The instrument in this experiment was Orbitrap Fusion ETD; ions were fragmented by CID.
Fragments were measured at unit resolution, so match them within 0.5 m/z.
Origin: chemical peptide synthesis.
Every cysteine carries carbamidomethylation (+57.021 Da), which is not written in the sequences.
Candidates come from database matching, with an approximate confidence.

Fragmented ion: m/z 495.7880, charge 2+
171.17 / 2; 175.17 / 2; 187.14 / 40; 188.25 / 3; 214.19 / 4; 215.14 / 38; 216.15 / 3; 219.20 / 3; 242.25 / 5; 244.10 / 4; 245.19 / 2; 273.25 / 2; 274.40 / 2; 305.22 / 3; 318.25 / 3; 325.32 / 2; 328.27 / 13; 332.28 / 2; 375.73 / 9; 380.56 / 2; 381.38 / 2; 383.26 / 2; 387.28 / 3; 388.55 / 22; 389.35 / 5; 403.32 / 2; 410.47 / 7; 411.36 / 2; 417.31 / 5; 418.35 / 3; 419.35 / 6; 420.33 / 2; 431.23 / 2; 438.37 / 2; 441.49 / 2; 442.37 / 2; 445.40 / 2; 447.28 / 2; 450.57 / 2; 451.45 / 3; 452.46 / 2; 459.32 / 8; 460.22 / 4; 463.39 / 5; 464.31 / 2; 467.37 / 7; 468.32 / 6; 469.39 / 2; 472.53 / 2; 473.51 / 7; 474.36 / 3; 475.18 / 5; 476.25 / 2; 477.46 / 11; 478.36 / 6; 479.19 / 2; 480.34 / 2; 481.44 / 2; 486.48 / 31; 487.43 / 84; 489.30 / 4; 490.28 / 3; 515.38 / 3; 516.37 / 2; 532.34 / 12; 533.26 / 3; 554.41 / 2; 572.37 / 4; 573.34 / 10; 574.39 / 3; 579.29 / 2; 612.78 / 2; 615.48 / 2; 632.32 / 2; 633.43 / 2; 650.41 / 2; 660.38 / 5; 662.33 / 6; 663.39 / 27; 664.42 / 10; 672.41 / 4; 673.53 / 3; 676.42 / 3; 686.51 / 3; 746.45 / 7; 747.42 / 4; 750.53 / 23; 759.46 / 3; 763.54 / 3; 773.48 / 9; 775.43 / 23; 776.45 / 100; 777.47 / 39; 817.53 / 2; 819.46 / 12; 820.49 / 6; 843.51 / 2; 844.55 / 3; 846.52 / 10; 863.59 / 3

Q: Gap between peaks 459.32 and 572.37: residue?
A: Between the peaks lies a gap of 113.05, matching leucine or isoleucine (L/I), for which the residue mass is 113.08.

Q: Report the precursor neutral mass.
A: Evaluating 2 × (m/z − 1.00728) gives 989.561 Da.

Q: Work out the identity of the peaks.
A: 305.22 -> y3, 419.35 -> y4, 532.34 -> y5, 663.39 -> y6, 776.45 -> y7, 215.14 -> b2, 328.27 -> b3, 459.32 -> b4, 572.37 -> b5, 686.51 -> b6, 844.55 -> b8, 759.46 -> y7-NH3, 554.41 -> b5-H2O, 187.14 -> a2, 486.48 -> prec-H2O^2, 420.33 -> y4 isotope, 533.26 -> y5 isotope, 664.42 -> y6 isotope, 777.47 -> y7 isotope

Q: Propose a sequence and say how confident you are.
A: TLLMLNGTK
Probability: 99%

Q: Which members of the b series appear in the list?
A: b2, b3, b4, b5, b6 and b8.

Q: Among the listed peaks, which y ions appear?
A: y3, y4, y5, y6 and y7.

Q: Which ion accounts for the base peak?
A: Identity of m/z 776.45: y7 - the last 7 residues (LMLNGTK), charge 1+.